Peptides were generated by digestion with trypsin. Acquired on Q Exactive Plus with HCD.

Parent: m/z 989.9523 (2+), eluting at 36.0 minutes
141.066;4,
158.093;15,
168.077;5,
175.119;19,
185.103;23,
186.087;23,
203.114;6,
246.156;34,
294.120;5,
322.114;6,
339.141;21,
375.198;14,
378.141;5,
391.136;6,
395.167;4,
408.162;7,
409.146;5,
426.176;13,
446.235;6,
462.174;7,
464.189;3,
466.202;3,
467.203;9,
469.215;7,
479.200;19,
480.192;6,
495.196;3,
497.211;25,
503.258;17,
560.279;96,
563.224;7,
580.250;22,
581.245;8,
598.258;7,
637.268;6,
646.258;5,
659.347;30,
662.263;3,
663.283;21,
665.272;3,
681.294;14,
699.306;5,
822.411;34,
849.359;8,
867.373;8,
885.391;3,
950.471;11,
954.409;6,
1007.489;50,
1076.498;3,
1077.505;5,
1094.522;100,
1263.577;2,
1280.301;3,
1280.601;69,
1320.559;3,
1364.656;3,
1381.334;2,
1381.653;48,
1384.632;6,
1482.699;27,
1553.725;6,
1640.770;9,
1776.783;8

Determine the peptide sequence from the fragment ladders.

The precursor m/z of 989.9523 at charge 2+ translates to a neutral mass of 1977.890 Da.

In the y series, reading runs from the C-terminus and begins at water plus a proton (19.018):
y1 175.119: +156.101 = R
y2 246.156: +71.037 = A
y3 375.198: +129.042 = E
y4 446.235: +71.037 = A
y5 503.258: +57.023 = G
y6 560.279: +57.021 = G
y7 659.347: +99.068 = V
y8 822.411: +163.064 = Y
y9 950.471: +128.060 = Q
y10 1007.489: +57.018 = G
y11 1094.522: +87.033 = S
y12 1280.601: +186.079 = W
y13 1381.653: +101.052 = T
y14 1482.699: +101.046 = T
y15 1553.725: +71.026 = A
y16 1640.770: +87.045 = S
What is left from the last y ion to MH+: 338.13 = a gap that this step does not resolve

b ions, from the N-terminus, starting at a proton (1.007):
b2 186.087: +185.080 = a gap that may be A + N, or G + Q (this step gives no order)
b3 339.141: +153.054 = H(+15.99)
b4 426.176: +87.035 = S
b5 497.211: +71.035 = A
b6 598.258: +101.047 = T
b7 699.306: +101.048 = T
b8 885.391: +186.085 = W
b 1320.559: +435.168 = a gap that this step does not resolve

From these steps alone: <gap 185.080>H(+15.99)SATTWSGQYVGGAEAR.

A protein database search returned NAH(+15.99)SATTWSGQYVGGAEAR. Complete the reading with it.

- NA: calculated 185.080, observed 185.080
Peptide mass: 1977.893 Da (calculated).

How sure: 0.90
What each peak is:
- 175.119: y1 +R
- 246.156: y2 +A
- 375.198: y3 +E
- 446.235: y4 +A
- 503.258: y5 +G
- 560.279: y6 +G
- 659.347: y7 +V
- 822.411: y8 +Y
- 950.471: y9 +Q
- 1007.489: y10 +G
- 1094.522: y11 +S
- 1280.601: y12 +W
- 1381.653: y13 +T
- 1482.699: y14 +T
- 1553.725: y15 +A
- 1640.770: y16 +S
- 186.087: b2 +NA
- 339.141: b3 +H(+15.99)
- 426.176: b4 +S
- 497.211: b5 +A
- 598.258: b6 +T
- 699.306: b7 +T
- 885.391: b8 +W
- 1320.559: b12
- 867.373: b17^2+
- 1077.505: y11-NH3
- 1263.577: y12-NH3
- 1776.783: y17-NH3
- 168.077: b2-H2O
- 322.114: b3-NH3
- 408.162: b4-H2O
- 409.146: b4-NH3
- 479.200: b5-H2O
- 580.250: b6-H2O
- 681.294: b7-H2O
- 954.409: b9-H2O
- 158.093: a2
- 469.215: a5